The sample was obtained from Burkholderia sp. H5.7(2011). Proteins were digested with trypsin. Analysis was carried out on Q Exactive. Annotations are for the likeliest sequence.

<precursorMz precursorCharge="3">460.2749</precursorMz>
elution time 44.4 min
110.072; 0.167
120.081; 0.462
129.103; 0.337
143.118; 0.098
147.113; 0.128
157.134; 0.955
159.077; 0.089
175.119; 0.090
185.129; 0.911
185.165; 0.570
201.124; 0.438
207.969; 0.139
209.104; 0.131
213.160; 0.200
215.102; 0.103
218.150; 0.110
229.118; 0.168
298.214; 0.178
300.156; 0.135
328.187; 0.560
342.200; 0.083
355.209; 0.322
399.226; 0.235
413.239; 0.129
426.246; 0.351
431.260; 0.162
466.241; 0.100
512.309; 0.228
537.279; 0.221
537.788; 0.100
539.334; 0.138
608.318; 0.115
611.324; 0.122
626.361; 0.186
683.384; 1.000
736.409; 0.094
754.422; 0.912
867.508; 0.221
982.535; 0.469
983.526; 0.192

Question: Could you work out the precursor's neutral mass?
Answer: (m/z − 1.00728) × 3 = 1377.803 Da.

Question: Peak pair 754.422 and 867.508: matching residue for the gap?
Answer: The gap is 113.086, which matches leucine or isoleucine (L/I), residue mass 113.084.

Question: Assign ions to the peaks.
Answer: 147.113 (y(1) +K); 218.150 (y(2) +A); 355.209 (y(3) +H); 426.246 (y(4) +A); 539.334 (y(5) +L); 626.361 (y(6) +S); 683.384 (y(7) +G); 342.200 (y(7)(2+)); 754.422 (y(8) +A); 867.508 (y(9) +I); 982.535 (y(10) +D); 185.129 (b(2) +LA); 298.214 (b(3) +L); 512.309 (b(5) +VD); 129.103 (y(1)-H2O); 201.124 (y(2)-NH3); 736.409 (y(8)-H2O); 157.134 (a(2)); 185.165 (internal LV-CO); 209.104 (internal AH); 213.160 (internal LV); 215.102 (internal VD); 229.118 (internal DI); 300.156 (internal DIA); 328.187 (internal LVD); 399.226 (internal ALVD); 110.072 (imm. H)

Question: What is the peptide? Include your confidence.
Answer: LALVDIAGSLAHAK [99%]

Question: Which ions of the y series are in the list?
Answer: y1, y2, y3, y4, y5, y6, y7, y8, y9 and y10.

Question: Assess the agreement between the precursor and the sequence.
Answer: The error is +3.5 ppm relative to the theoretical m/z of 460.2733.

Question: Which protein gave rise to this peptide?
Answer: Argininosuccinate lyase (argH, A0AAW3MRB6, Burkholderia ubonensis), residues 37 to 50.